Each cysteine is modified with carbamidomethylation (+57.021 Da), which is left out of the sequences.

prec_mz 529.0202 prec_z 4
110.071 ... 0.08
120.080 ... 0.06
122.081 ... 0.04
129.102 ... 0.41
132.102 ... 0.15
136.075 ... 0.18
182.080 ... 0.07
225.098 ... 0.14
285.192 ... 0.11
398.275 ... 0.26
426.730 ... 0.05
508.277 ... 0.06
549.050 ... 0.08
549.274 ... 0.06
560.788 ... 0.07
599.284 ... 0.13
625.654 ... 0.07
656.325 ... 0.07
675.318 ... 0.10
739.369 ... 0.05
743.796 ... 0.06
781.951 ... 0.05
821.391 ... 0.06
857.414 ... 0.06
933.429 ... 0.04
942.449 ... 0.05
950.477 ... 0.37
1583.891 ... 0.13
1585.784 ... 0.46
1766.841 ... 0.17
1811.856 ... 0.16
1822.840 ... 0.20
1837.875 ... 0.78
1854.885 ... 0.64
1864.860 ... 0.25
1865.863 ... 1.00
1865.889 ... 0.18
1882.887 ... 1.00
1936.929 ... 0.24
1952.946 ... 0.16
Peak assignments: 132.10 (y(1) +L), 225.10 (b(2) +SH), 950.48 (b(8)), 549.27 (b(9)++ +F), 675.32 (b(11)++ +HD), 739.37 (b(12)++ +K), 1811.86 (b(15) +YGN), 1882.89 (b(16) +A), 1864.86 (b(16)-H2O), 1865.86 (b(16)-NH3), 933.43 (b(16)-NH3++), 1854.89 (a(16)), 110.07 (H immonium), 120.08 (F immonium), 136.08 (Y immonium)
Interpretation: SHQKRTPDFHDKYGNAVL
Probability correct: 90%
Molecular formula: C93H141N29O28
Calculated monoisotopic mass: 2112.0501 Da
Mass error: +0.8 ppm
Share of listed intensity explained: 52%
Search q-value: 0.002
Source protein: Cytochrome c oxidase subunit 7B, mitochondrial (COX7B, P24311)
Location: 25-42
Neutral mass: 2112.052 Da
Order not fixed by the main ion series: S1-H2, Q3-D8, H10-D11, Y13-N15

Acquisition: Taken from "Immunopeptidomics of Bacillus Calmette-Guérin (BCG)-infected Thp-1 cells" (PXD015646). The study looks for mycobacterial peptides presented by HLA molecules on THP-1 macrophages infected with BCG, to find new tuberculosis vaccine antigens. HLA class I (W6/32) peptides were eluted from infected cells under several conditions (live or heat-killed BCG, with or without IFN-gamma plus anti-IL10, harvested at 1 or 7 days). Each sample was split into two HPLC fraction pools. Sample details: organism: Homo sapiens infected with Mycobacterium bovis BCG; strain: THP-1; material: macrophage-like cells (PMA-differentiated); treatment: infection with BCG-GFP; extract: HLA class I-bound peptides (W6/32 immunoprecipitation); fraction: pooled odd HPLC fractions. The analysis was done without digesting the sample with a protease. Source instrument: Orbitrap Fusion Lumos.